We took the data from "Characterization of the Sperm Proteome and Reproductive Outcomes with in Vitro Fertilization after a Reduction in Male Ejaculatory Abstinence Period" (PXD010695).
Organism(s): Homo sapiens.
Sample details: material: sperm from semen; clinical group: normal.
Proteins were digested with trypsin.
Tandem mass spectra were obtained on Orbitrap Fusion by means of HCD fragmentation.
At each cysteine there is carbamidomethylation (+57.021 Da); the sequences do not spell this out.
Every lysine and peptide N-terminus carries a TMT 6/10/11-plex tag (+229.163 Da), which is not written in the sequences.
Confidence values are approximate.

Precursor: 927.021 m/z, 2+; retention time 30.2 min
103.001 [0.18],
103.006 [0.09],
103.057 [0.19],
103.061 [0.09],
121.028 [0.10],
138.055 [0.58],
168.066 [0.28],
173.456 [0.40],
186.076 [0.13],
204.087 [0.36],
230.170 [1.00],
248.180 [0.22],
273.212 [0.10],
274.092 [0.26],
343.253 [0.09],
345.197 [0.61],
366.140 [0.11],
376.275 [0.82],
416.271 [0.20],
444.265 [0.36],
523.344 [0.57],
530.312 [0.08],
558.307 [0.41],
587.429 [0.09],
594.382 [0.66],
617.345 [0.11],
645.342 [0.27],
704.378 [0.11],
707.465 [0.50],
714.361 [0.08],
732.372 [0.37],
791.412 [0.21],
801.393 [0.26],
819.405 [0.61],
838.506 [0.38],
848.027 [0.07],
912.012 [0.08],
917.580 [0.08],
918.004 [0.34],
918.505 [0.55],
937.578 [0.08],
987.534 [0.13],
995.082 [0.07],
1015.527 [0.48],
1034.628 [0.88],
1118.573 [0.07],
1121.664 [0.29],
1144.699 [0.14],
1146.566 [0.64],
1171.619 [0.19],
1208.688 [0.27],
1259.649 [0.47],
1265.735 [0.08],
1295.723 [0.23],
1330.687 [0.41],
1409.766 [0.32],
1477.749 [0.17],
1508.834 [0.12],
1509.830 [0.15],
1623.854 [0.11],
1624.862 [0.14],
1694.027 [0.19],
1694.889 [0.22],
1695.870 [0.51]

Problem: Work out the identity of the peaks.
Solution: cleaved tag (230.170); y7 (1034.628); y1 (376.275); y3 (594.382); b9 (1146.566); b6 (819.405); b1 (345.197); y2 (523.344); precursor-NH3++ (918.505); y4 (707.465); b8 (1015.527); b10 (1259.649); b11 (1330.687); b3 (558.307); y5 (838.506); b5 (732.372); b2 (444.265); precursor-H2O++ (918.004); y11 (1409.766); y8 (1121.664); b4 (645.342); y9 (1208.688); b6-H2O (801.393); y10 (1295.723); a6 (791.412); a2 (416.271); b12 (1477.749); y12 isotope (1509.830); a8 (987.534); y12 (1508.834); a5 (704.378); a4 (617.345); b5-H2O (714.361); y6 (937.578); a3 (530.312); a9 (1118.573)

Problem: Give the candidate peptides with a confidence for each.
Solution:
- DVNSSSPVMLAFK | 0.99

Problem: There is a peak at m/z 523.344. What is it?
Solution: m/z 523.344, ion y2, the last 2 residues (FK), charge 1+.

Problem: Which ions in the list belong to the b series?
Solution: b1, b2, b3, b4, b5, b6, b8, b9, b10, b11 and b12.

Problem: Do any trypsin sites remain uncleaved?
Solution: There are none.

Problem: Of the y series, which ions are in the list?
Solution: y1, y2, y3, y4, y5, y6, y7, y8, y9, y10, y11 and y12.